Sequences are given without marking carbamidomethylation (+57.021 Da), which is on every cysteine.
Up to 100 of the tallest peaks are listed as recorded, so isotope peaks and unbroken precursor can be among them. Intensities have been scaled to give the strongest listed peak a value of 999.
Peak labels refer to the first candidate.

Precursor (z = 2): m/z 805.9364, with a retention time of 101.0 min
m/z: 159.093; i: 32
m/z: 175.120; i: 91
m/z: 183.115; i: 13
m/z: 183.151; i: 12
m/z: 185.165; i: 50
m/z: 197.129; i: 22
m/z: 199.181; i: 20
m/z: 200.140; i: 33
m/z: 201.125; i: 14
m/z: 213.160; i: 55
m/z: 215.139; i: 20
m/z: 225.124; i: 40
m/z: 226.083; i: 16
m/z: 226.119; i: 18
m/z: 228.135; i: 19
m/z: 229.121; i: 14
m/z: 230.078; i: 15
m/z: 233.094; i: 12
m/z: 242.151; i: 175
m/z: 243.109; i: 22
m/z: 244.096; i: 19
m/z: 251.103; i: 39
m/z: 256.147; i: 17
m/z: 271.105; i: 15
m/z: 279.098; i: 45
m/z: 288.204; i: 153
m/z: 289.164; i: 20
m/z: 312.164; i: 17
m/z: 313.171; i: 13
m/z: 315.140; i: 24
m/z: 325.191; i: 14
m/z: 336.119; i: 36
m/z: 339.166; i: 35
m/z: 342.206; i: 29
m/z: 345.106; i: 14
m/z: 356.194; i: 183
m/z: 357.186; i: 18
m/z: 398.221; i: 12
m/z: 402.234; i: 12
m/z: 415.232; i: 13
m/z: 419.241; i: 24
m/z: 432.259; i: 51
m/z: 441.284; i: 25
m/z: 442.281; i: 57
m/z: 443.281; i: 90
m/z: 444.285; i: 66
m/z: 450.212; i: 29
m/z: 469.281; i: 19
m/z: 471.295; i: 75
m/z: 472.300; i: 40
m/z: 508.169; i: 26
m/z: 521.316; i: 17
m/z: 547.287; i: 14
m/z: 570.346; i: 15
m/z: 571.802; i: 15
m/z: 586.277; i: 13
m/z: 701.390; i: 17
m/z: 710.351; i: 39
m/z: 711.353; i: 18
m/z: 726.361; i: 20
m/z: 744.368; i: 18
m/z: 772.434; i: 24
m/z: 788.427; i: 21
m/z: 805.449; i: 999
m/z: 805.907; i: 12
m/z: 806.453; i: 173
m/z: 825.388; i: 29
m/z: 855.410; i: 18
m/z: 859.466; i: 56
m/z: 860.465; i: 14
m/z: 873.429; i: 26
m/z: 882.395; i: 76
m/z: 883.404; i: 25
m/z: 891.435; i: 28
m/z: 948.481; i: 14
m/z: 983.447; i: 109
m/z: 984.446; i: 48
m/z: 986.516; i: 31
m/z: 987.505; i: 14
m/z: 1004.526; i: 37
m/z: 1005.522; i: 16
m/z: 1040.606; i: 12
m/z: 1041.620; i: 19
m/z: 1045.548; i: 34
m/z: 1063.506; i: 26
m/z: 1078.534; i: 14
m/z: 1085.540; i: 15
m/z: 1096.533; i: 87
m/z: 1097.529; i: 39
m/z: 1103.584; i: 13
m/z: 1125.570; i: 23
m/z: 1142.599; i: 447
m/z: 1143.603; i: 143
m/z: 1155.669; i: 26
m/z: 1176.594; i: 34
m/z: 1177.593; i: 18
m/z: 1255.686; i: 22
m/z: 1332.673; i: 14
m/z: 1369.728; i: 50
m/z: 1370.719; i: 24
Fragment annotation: 175.120 (y1 +R), 288.204 (y2 +I), 701.390 (y6), 772.434 (y7 +A), 859.466 (y8 +S), 1045.548 (y9 +W), 1142.599 (y10 +P), 571.802 (y10++), 1255.686 (y11 +L), 1369.728 (y12 +N), 242.151 (b2 +LQ), 356.194 (b3 +N), 469.281 (b4 +L), 1125.570 (y10-NH3), 225.124 (b2-NH3), 339.166 (b3-NH3), 1078.534 (b10-NH3), 441.284 (a4), 200.140 (internal-NL-CO), 201.125 (internal-LD-CO), 228.135 (internal-NL), 229.121 (internal-LD), 243.109 (internal-QN), 325.191 (internal-NLP), 342.206 (internal-LDI), 159.093 (immonium W), 860.465 (y8 isotope), 1143.603 (y10 isotope)
Suggested sequence: LQNLPWSANALDIR (very high)
Chemical formula: C72H115N21O21
Monoisotopic mass: 1609.8576 Da
Cleavages seen: 9 of 13
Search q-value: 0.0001
From protein: RRM domain-containing protein (A0A8R1WII2)
Residues: 7-20
Taxon: Bombyx mori
Residues the ladder does not order: L1-Q2, N9-D12
Likely interfering peptide: DYGVLDEETGIPFR, charge 2, m/z 805.89; its peaks: 279.098 (b2), 336.119 (b3), 419.241 (y3), 948.481 (y8), 1063.506 (y9), 1176.594 (y10)

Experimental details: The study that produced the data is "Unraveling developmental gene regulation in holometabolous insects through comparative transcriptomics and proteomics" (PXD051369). Organism(s): Bombyx mori. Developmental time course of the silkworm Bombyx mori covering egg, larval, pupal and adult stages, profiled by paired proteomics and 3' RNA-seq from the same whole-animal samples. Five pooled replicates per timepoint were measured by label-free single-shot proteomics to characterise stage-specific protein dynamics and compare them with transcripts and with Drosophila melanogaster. Sample details: material: whole animal; time: pupa, day 3 post-pupation; stage: pupa. The enzyme used for digestion was trypsin. Fragment spectra were generated by HCD and measured on Orbitrap Exploris 480.